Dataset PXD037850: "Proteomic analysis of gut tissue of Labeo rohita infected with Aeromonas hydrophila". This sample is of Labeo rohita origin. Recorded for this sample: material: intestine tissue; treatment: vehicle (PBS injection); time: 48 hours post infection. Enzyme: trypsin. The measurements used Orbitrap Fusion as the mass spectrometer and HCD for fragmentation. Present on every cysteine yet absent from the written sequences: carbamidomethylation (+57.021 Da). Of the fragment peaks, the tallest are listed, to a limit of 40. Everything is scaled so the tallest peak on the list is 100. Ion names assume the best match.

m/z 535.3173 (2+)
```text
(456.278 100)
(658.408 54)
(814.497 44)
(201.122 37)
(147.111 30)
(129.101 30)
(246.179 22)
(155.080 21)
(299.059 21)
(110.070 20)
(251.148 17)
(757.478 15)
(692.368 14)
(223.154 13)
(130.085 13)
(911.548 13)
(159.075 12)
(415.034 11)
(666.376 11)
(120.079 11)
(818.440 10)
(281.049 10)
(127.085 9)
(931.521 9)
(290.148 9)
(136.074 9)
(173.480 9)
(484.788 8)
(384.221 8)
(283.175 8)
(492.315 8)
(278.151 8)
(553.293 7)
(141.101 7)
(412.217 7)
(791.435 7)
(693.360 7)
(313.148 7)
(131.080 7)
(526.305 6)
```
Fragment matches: int(GP-CO) 127.085 | y1-H2O 129.101 | y1-NH3 130.085 | a2 131.080 | y1 147.111 | int(GP) 155.080 | b2 159.075 | y2 246.179 | b4 313.148 | a5 384.221 | b5 412.217 | y9^2 456.278 | y10^2 484.788 | precursor-H2O^2 526.305 | int(PGVGEL) 553.293 | y6 658.408 | y7 757.478 | y8 814.497 | y9 911.548
First choice: TGPGVGELIVK
Confidence: confident
Modifications: none | Precursor mass error: +2.0 ppm | Matched intensity: 62% | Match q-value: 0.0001 | Stretches of unproven order: G6-I9
Likely co-fragmented peptide: HLNVLDVMK, 2+, precursor 534.80. Ions: b2 251.148 | y2 278.151 | b6 692.368 | b7 791.435 | y7 818.440 | y8 931.521